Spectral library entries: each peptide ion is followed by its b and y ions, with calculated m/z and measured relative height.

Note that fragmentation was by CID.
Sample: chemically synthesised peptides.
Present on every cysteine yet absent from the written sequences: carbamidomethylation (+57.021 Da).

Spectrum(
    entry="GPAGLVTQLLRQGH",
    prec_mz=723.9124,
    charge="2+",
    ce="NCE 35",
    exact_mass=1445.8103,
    ions=[
    (213.098, 5, "y_2"),
    (226.119, 3, "b_3"),
    (283.140, 3, "b_4"),
    (341.157, 11, "y_3"),
    (396.224, 18, "b_5"),
    (426.246, 1, "y_7²⁺"),
    (495.293, 23, "b_6"),
    (497.258, 76, "y_4"),
    (526.304, 5, "y_9²⁺"),
    (582.846, 7, "y_10²⁺"),
    (596.340, 9, "b_7"),
    (610.342, 49, "y_5"),
    (611.357, 38, "y_11²⁺"),
    (617.867, 6, "b_12²⁺"),
    (646.378, 6, "b_13²⁺"),
    (646.875, 12, "y_12²⁺"),
    (695.402, 43, "y_13²⁺"),
    (837.483, 14, "b_9"),
    (851.485, 29, "y_7"),
    (950.567, 25, "b_10"),
    (952.532, 100, "y_8"),
    (1051.601, 52, "y_9"),
    (1106.668, 61, "b_11"),
    (1164.685, 4, "y_10"),
    (1221.706, 5, "y_11"),
    (1234.727, 25, "b_12"),
    (1291.748, 61, "b_13"),
    (1292.743, 40, "y_12")
]
)

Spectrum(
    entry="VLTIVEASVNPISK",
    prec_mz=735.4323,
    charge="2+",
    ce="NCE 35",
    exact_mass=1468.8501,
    ions=[
    (213.160, 1, "b_2"),
    (234.145, 7, "y_2"),
    (314.207, 5, "b_3"),
    (347.229, 1, "y_3"),
    (408.235, 1, "y_8²⁺"),
    (427.292, 6, "b_4"),
    (444.282, 50, "y_4"),
    (522.290, 1, "y_10²⁺"),
    (526.360, 9, "b_5"),
    (558.325, 100, "y_5"),
    (578.832, 1, "y_11²⁺"),
    (629.356, 5, "y_12²⁺"),
    (655.403, 10, "b_6"),
    (657.393, 38, "y_6"),
    (726.440, 39, "b_7"),
    (744.425, 41, "y_7"),
    (813.472, 13, "b_8"),
    (815.462, 28, "y_8"),
    (912.540, 25, "b_9"),
    (944.505, 40, "y_9"),
    (1026.583, 30, "b_10"),
    (1043.573, 29, "y_10"),
    (1123.636, 1, "b_11"),
    (1156.657, 5, "y_11"),
    (1236.720, 12, "b_12"),
    (1257.705, 7, "y_12"),
    (1323.752, 5, "b_13"),
    (1370.789, 1, "y_13")
]
)

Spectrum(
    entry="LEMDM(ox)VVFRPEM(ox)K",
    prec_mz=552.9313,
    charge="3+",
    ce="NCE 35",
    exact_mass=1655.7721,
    ions=[
    (212.099, 1, "y_3²⁺"),
    (243.134, 15, "b_2"),
    (294.148, 1, "y_2"),
    (338.676, 1, "y_5²⁺"),
    (374.174, 1, "b_3"),
    (412.210, 1, "y_6²⁺"),
    (423.191, 1, "y_3"),
    (461.744, 1, "y_7²⁺"),
    (489.201, 2, "b_4"),
    (511.279, 1, "y_8²⁺"),
    (520.244, 1, "y_4"),
    (569.275, 1, "b_9²⁺"),
    (584.796, 4, "y_9²⁺"),
    (636.237, 1, "b_5"),
    (642.310, 10, "y_10²⁺"),
    (676.345, 7, "y_5"),
    (682.323, 2, "b_11²⁺"),
    (707.830, 100, "y_11²⁺"),
    (735.305, 1, "b_6"),
    (772.351, 14, "y_12²⁺"),
    (823.413, 1, "y_6"),
    (834.374, 1, "b_7"),
    (922.482, 1, "y_7"),
    (981.442, 1, "b_8"),
    (1021.550, 1, "y_8"),
    (1137.543, 1, "b_9")
]
)

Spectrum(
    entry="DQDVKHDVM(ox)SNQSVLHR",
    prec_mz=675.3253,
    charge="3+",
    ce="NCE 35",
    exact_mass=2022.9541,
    ions=[
    (213.135, 1, "y_3²⁺"),
    (244.093, 11, "b_2"),
    (306.185, 1, "y_5²⁺"),
    (312.178, 8, "y_2"),
    (359.120, 15, "b_3"),
    (362.175, 3, "b_6²⁺"),
    (370.214, 3, "y_6²⁺"),
    (425.262, 22, "y_3"),
    (427.236, 3, "y_7²⁺"),
    (458.188, 8, "b_4"),
    (469.222, 4, "b_8²⁺"),
    (470.752, 7, "y_8²⁺"),
    (524.330, 15, "y_4"),
    (542.740, 5, "b_9²⁺"),
    (544.269, 13, "y_9²⁺"),
    (586.256, 7, "b_10²⁺"),
    (586.283, 7, "b_5"),
    (593.803, 18, "y_10²⁺"),
    (611.362, 56, "y_5"),
    (643.278, 100, "b_11²⁺"),
    (651.317, 12, "y_11²⁺"),
    (707.307, 11, "b_12²⁺"),
    (719.846, 14, "y_12²⁺"),
    (723.342, 3, "b_6"),
    (739.421, 12, "y_6"),
    (750.823, 6, "b_13²⁺"),
    (783.894, 22, "y_13²⁺"),
    (800.357, 8, "b_14²⁺"),
    (833.428, 19, "y_14²⁺"),
    (838.369, 12, "b_7"),
    (853.464, 7, "y_7"),
    (856.899, 4, "b_15²⁺"),
    (890.942, 32, "y_15²⁺"),
    (925.429, 18, "b_16²⁺"),
    (937.437, 8, "b_8"),
    (940.496, 12, "y_8"),
    (1084.473, 1, "b_9"),
    (1087.531, 5, "y_9"),
    (1171.505, 2, "b_10"),
    (1186.600, 1, "y_10"),
    (1285.548, 1, "b_11"),
    (1413.606, 1, "b_12")
]
)

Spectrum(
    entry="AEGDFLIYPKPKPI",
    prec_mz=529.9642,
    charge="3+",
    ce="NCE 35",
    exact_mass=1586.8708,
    ions=[
    (201.087, 9, "b_2"),
    (229.155, 1, "y_2"),
    (258.108, 1, "b_3"),
    (291.702, 1, "y_5²⁺"),
    (340.229, 1, "y_6²⁺"),
    (357.250, 1, "y_3"),
    (373.135, 2, "b_4"),
    (421.760, 6, "y_7²⁺"),
    (454.302, 1, "y_4"),
    (478.302, 4, "y_8²⁺"),
    (520.204, 1, "b_5"),
    (534.844, 1, "y_9²⁺"),
    (582.397, 1, "y_5"),
    (608.379, 8, "y_10²⁺"),
    (616.322, 1, "b_11²⁺"),
    (633.288, 1, "b_6"),
    (665.892, 6, "y_11²⁺"),
    (679.450, 3, "y_6"),
    (680.369, 1, "b_12²⁺"),
    (694.403, 100, "y_12²⁺"),
    (746.372, 2, "b_7"),
    (758.924, 9, "y_13²⁺"),
    (842.513, 2, "y_7"),
    (909.435, 1, "b_8"),
    (955.598, 1, "y_8"),
    (1068.682, 1, "y_9")
]
)